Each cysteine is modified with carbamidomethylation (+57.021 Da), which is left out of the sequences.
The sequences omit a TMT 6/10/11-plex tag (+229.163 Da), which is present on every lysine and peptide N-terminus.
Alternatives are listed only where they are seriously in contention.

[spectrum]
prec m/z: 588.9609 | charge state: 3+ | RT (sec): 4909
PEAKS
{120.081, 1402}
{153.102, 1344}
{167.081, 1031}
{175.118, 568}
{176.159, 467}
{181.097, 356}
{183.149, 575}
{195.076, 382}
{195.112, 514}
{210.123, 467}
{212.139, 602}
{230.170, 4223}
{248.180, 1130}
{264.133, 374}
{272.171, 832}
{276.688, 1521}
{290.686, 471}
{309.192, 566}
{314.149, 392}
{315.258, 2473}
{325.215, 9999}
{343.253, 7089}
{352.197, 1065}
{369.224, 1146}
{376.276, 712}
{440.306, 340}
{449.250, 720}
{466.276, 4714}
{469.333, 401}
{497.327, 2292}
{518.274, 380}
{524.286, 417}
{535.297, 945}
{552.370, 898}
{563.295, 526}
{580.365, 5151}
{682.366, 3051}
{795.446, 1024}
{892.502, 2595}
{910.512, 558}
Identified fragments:
| m/z | ion |
|---|---|
| 175.118 | y1 +R |
| 272.171 | y2 +P |
| 369.224 | y3 +P |
| 466.276 | y4 +P |
| 343.253 | b1 +L |
| 440.306 | b2 +P |
| 497.327 | b3 +G |
| 352.197 | y3-NH3 |
| 449.250 | y4-NH3 |
| 535.297 | y5-H3PO4 |
| 682.366 | y6-H3PO4 |
| 795.446 | y7-H3PO4 |
| 892.502 | y8-H3PO4 |
| 580.365 | b4-H3PO4 |
| 315.258 | a1 |
| 469.333 | a3 |
| 195.112 | int(PP) |
| 120.081 | imm F |
| 230.170 | whole tag |
Possible identities:
  LPGT(ph)PPLFS(ph)PPPR (high, 99%)
Formula: C74[13C]4H124N17[15N]O24P2; Theoretical neutral mass: 1763.8616 Da; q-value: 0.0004; Order taken from the database: T4-S9

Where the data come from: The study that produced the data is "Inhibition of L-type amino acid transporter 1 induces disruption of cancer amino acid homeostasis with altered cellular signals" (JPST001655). Derived from Homo sapiens. Experimental condition: material: biliary tract cancer cells; strain: KKU-213; time: 30 min; extract: Fe(III)-IMAC phosphopeptide enrichment. Cleaved with trypsin. The instrument used was Q Exactive.